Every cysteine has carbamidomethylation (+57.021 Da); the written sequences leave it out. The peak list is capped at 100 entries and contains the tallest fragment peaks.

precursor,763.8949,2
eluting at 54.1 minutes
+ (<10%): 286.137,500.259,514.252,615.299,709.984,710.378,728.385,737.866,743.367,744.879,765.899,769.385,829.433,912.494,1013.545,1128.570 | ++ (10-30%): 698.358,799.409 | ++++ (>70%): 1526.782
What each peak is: 286.137: b3, 500.259: y5, 514.252: b5, 615.299: b6, 698.358: y7, 710.378: b7-H2O, 728.385: b7, 799.409: y8, 829.433: b8, 912.494: y9, 1013.545: y10, 1128.570: y11, 1526.782: p
Best match: GIDLDTITPTGPNGR
Confidence in the match: 99%
Elemental formula: C64H107N19O24; Backbone bonds with an ion: 7 of 14; Residues whose order the peaks leave open: G1-D3, P9-T10, G11-R15

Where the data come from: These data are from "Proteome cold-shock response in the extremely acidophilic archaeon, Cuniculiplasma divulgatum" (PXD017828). The sample originates from Cuniculiplasma divulgatum. Sample details: strain: S5 (JCM 30642T); material: cells; medium: modified DSMZ medium 88. The peptides come from proteins digested with trypsin.